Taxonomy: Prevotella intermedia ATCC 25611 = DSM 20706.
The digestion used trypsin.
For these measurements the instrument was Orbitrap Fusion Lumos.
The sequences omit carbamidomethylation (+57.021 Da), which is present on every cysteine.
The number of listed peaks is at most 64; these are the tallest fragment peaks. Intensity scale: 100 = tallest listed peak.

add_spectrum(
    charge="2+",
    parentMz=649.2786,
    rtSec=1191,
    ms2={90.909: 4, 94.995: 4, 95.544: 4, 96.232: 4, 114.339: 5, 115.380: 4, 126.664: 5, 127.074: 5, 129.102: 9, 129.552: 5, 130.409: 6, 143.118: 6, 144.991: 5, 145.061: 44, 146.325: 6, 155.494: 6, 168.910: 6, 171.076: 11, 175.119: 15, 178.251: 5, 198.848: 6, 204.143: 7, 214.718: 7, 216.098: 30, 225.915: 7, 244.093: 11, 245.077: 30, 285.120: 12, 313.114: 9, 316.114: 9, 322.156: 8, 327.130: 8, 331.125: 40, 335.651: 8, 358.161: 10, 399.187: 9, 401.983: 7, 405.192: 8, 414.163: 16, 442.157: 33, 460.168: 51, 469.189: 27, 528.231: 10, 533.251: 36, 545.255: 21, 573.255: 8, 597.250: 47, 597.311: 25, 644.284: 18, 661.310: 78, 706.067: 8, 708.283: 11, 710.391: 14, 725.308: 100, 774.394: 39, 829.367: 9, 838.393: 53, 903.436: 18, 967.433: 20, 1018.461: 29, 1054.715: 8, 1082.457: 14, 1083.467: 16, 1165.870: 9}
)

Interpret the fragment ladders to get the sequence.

Precursor m/z = 649.2786, charge = 2+, neutral mass = 1296.543 Da.

y ions in order from the C-terminus, measured from water plus a proton (19.018):
y1 175.119: +156.101 = R
y2 322.156: +147.037 = M(+15.99)
y3 469.189: +147.033 = M(+15.99)
y4 597.250: +128.061 = Q
y5 725.308: +128.058 = Q
y6 838.393: +113.085 = L/I
y7 967.433: +129.040 = E
y8 1082.457: +115.024 = D
Between the last y ion and the whole peptide (MH+): 215.09 = a gap consistent with N + T, or Q + S

b-ion series, N-terminus onward, starting at 1.007 (a proton):
b2 145.061: +144.054 = a gap consistent with G + S
b3 216.098: +71.037 = A
b4 331.125: +115.027 = D
b5 460.168: +129.043 = E
b6 573.255: +113.087 = L/I
b8 829.367: +256.112 = possibly Q + Q
How far from the last b ion to MH+ minus water? 450.17 = a stretch of undetermined residues

What the steps support is <gap 144.054>ADELQQM[+15.9949]M[+15.9949]R; they leave the rest open. L is written for L/I.

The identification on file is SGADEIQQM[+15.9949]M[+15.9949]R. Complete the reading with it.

SG weighs 144.053, for the gap of 144.054.
Total: 1296.544 Da calculated, 1296.543 Da from the precursor.

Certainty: 99%
What each peak is:
145.061  b2
175.119  y1
216.098  b3
244.093  GAD internal
245.077  DE internal
313.114  b4-H2O
316.114  ADE internal
322.156  y2
331.125  b4
358.161  DEI internal
405.192  y3-CH4SO
442.157  b5-H2O
460.168  b5
469.189  y3
533.251  y4-CH4SO
545.255  a6
573.255  b6
597.250  y4
661.310  y5-CH4SO
708.283  y5-NH3
725.308  y5
774.394  y6-CH4SO
829.367  b8
838.393  y6
903.436  y7-CH4SO
967.433  y7
1018.461  y8-CH4SO
1082.457  y8
1083.467  y8 13C